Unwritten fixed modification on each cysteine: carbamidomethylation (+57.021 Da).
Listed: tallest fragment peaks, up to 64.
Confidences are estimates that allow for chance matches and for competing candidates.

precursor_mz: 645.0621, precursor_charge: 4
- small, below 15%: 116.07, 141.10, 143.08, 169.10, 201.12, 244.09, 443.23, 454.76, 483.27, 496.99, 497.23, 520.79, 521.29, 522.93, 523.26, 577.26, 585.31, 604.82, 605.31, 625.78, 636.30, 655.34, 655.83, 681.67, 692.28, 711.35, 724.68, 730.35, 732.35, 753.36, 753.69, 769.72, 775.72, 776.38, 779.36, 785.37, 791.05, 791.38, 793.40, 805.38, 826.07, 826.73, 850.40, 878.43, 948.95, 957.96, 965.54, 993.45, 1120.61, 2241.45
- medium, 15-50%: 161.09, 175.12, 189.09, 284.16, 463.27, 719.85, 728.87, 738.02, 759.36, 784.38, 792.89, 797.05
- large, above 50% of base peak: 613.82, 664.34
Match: TSLSM(ox)KDVDQETGEDLNPNRRR - 0.99
PTMs: oxidation on M5
Molecular formula: C102H173N35O41S
Error: -2.2 ppm
Share of listed intensity explained: 70%
Backbone bonds with an ion: 16 of 21
Organism: Homo sapiens
Precursor neutral mass: 2576.219 Da
Fragment annotation: {"161.09": "a2", "175.12": "y1", "189.09": "b2", "201.12": "y4^3+", "244.09": "internal-DQ", "284.16": "b3-18", "443.23": "y11^3+", "454.76": "y7-17^2+", "463.27": "y7^2+", "497.23": "b9^2+", "520.79": "y8^2+", "585.31": "y9^2+", "604.82": "y10-18^2+", "605.31": "y10-17^2+", "613.82": "y10^2+", "625.78": "b11^2+", "655.34": "y11-18^2+", "655.83": "y11-17^2+", "664.34": "b6", "719.85": "y12-18^2+", "728.87": "y12^2+", "730.35": "y18^3+", "759.36": "y19^3+", "779.36": "b7", "784.38": "y13-17^2+", "792.89": "y13^2+", "797.05": "y20^3+", "826.07": "y21^3+", "850.40": "y14^2+", "878.43": "b8", "948.95": "y16-17^2+", "993.45": "b9"}

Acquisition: The sample originates from Homo sapiens. Digestion: trypsin. Fragmentation mode: HCD.